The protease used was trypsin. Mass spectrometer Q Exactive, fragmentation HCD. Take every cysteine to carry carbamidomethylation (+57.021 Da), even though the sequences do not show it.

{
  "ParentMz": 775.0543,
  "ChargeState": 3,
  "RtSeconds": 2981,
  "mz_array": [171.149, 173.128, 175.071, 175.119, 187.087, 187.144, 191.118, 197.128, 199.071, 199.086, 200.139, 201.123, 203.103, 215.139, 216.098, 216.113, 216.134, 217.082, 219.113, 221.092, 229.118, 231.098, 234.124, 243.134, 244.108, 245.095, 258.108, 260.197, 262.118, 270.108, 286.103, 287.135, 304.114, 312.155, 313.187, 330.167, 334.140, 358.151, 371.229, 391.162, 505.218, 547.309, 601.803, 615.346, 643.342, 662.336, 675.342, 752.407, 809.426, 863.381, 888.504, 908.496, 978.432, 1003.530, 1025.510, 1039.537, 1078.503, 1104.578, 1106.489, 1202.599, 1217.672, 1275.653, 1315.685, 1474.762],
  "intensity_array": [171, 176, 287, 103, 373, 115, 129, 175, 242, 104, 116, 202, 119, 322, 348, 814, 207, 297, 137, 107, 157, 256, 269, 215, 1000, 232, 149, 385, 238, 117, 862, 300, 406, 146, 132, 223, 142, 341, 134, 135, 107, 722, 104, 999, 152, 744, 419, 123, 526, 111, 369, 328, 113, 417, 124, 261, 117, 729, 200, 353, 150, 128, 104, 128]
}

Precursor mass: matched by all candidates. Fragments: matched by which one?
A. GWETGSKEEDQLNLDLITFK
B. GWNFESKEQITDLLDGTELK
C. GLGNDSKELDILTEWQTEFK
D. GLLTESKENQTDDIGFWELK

B

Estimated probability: 0.99
Assigned peaks:
260.197,y2
547.309,y5
662.336,y6
888.504,y8
1003.530,y9
1104.578,y10
1217.672,y11
1474.762,y13
244.108,b2
358.151,b3
505.218,b4
978.432,b8
1106.489,b9
371.229,y3-H2O
216.113,a2
312.155,int ITD-H2O
330.167,int ITD
391.162,int NFE
Probably co-isolated: SSELSQALCDNKIDAFIYMVGHPNGSIK (4+), giving b2 175.071, b3 304.114, y6 615.346, y7 752.407, y8 809.426, y9 908.496, y10 1039.537, y11 1202.599, y12 1315.685